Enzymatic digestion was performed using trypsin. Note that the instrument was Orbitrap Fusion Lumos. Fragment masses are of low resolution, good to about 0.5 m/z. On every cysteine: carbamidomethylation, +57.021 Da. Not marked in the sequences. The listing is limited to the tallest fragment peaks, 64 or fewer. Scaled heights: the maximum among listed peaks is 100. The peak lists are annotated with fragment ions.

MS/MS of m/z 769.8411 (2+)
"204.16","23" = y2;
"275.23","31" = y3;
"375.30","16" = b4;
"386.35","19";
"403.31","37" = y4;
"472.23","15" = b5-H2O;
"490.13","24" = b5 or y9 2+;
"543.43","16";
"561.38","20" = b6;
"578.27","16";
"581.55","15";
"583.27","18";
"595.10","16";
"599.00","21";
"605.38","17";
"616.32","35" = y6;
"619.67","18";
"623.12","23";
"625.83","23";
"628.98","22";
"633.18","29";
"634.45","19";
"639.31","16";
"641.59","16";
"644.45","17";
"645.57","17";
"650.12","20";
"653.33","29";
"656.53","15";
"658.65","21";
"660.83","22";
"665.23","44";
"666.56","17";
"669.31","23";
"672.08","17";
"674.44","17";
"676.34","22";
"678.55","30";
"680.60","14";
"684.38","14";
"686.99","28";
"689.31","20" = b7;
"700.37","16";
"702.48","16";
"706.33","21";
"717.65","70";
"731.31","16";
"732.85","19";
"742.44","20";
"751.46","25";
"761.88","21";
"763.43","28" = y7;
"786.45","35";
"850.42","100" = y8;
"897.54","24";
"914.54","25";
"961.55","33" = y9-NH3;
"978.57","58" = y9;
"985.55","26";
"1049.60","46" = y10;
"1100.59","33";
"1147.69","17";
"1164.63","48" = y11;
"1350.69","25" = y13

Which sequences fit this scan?
TSGEDAQSM[Oxidation]NVQAGK
Certainty: high

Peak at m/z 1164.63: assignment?
The ion at m/z 1164.63 is y11, corresponding to the last 11 residues (DAQSMNVQAGK), charge 1+.

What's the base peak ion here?
The m/z 850.42 peak is y8, meaning the last 8 residues (SMNVQAGK), charge 1+.